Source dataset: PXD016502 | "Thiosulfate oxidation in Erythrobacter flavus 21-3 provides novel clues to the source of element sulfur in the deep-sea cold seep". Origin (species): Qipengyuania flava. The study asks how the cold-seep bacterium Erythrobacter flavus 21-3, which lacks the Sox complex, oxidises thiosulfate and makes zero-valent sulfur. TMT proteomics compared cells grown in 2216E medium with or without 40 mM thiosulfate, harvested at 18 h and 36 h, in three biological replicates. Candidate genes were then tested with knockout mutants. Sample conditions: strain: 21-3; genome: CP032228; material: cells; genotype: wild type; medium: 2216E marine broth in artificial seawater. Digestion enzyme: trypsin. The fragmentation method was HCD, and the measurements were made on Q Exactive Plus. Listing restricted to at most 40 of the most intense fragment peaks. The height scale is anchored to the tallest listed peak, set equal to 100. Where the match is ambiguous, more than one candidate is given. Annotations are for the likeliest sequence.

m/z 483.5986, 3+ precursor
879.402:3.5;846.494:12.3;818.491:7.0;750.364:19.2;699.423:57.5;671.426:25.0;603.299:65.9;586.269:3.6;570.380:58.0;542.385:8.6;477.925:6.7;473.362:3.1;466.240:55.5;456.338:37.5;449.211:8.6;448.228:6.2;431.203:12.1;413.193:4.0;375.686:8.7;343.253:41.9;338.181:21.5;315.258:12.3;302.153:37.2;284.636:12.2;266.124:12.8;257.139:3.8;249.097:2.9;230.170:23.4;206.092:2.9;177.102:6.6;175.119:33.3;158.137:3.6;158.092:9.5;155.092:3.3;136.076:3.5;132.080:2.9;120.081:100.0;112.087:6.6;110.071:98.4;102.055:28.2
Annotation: 175.12 (y1+) | 338.18 (y2+) | 466.24 (y3+) | 603.30 (y4+) | 302.15 (y4++) | 750.36 (y5+) | 375.69 (y5++) | 879.40 (y6+) | 343.25 (b1+) | 456.34 (b2+) | 570.38 (b3+) | 699.42 (b4+) | 846.49 (b5+) | 158.09 (y1-NH3+) | 448.23 (y3-H2O+) | 449.21 (y3-NH3+) | 586.27 (y4-NH3+) | 431.20 (y6-H2O++) | 315.26 (a1+) | 542.39 (a3+) | 671.43 (a4+) | 818.49 (a5+) | 477.93 (prec-NH3+++) | 266.12 (internal HQ) | 413.19 (internal FHQ) | 102.06 (immonium E) | 110.07 (immonium H) | 112.09 (immonium R-NH3) | 120.08 (immonium F) | 136.08 (immonium Y) | 230.17 (whole tag)
Leading candidate: (+229.16)-LLNEFHQYR (confidence 99%)
Modified residues: a TMT 6/10/11-plex tag on the N-terminus; Error: -2.4 ppm; Bonds covered: 8 of 8; Source protein: Transcription antitermination protein NusB (nusB, A0A222EX52); Residues: 34-42